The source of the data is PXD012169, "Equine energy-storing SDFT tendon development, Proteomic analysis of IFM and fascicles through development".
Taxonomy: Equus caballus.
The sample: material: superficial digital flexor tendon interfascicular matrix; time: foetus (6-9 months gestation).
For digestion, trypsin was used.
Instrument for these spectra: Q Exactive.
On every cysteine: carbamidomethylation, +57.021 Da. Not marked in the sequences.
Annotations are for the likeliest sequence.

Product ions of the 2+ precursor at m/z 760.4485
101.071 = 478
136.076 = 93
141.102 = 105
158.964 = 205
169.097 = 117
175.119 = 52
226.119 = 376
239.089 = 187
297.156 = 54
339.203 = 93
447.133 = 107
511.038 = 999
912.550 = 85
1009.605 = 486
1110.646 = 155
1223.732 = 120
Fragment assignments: 1009.605 y9; 101.071 imm Q; 1110.646 y10; 1223.732 y11; 169.097 b2; 141.102 a2; 339.203 internal PQL; 912.550 y8; 297.156 b3; 175.119 y1
Potential peptides: {"APQLTPPELIALTR": "90%"}
Modifications: none
Molecular formula: C69H118N18O20
Share of listed intensity explained: 47%
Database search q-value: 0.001